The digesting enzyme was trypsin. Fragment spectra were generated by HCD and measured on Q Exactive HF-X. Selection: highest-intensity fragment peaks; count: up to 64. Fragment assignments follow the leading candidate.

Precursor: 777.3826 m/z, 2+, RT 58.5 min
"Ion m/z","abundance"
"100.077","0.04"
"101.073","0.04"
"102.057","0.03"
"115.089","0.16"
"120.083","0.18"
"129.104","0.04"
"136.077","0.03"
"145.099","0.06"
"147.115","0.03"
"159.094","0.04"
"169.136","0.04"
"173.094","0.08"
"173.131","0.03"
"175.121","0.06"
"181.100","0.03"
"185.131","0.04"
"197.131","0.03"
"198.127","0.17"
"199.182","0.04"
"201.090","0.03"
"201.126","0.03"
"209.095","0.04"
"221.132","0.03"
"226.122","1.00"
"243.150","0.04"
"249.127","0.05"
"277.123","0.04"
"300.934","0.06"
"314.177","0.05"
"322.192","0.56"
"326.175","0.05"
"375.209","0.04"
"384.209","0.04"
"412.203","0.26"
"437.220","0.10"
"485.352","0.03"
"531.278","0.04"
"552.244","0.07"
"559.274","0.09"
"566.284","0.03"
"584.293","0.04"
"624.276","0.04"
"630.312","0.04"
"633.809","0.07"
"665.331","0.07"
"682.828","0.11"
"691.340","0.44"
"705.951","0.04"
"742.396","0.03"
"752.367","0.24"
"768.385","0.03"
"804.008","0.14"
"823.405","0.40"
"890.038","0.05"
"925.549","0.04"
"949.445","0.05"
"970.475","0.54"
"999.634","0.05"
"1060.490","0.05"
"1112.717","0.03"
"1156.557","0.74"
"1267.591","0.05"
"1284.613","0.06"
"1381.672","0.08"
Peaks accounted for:
101.073	imm(Q)
120.083	imm(F)
145.099	a2
159.094	imm(W)
173.094	b2
173.131	int. SI-CO
175.121	y1
198.127	int. PQ-CO
201.126	int. SI
226.122	int. PQ
322.192	y2
412.203	y7^2
437.220	y3
552.244	y4
559.274	int. PQWF
566.284	b5-H2O
584.293	b5
630.312	int. PQWFA
633.809	y10-H2O^2
665.331	y5
682.828	y11-NH3^2
691.340	y11^2
752.367	y6
768.385	parent-H2O^2
823.405	y7
970.475	y8
1156.557	y9
1267.591	y10-NH3
1284.613	y10
1381.672	y11
Interpretation: ATPQWFASIDDFR [0.99]
Chemical formula: C72H100N18O21
Calculated monoisotopic mass: 1552.7310 Da
Explained intensity: 78%
Protein: Isoleucine--tRNA ligase (ileS, A0AAW8R899)
Protein positions: 406-418
Species: Carnobacterium divergens